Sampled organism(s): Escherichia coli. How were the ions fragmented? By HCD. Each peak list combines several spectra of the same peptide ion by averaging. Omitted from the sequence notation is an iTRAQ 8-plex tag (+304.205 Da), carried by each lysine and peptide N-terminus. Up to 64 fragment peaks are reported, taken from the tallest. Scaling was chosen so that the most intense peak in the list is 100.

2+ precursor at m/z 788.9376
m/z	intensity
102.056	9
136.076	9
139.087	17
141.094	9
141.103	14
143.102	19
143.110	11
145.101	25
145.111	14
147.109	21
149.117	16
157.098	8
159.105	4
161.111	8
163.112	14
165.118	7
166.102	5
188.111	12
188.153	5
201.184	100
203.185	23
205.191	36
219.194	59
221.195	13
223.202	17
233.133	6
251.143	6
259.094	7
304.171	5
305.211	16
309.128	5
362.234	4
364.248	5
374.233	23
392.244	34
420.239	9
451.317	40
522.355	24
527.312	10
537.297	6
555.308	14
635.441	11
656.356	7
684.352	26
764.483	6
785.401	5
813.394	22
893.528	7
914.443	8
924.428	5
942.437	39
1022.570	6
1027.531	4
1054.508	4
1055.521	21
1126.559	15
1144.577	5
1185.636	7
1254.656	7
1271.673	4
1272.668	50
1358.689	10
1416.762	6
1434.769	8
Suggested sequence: SYEEELAK (0.99)
PTMs: only the fixed ones; Elemental formula: C56[13C]14H113N15[15N]2O23; Theoretical neutral mass: 1575.8606 Da; Organism: Escherichia coli
What each peak is: y_1+ = 451.317; y_2+ = 522.355; y_3+ = 635.441; y_4+ = 764.483; y_5+ = 893.528; y_6+ = 1022.570; y_7+ = 1185.636; b_1+ = 392.244; b_2+ = 555.308; b_3+ = 684.352; b_4+ = 813.394; b_5+ = 942.437; b_6+ = 1055.521; b_7+ = 1126.559; y_4-NH3++ = 374.233; b_2-H2O+ = 537.297; b_5-H2O+ = 924.428; a_1+ = 364.248; a_2+ = 527.312; a_3+ = 656.356; a_4+ = 785.401; a_5+ = 914.443; a_6+ = 1027.531; immonium E = 102.056; immonium Y = 136.076; tag ion = 305.211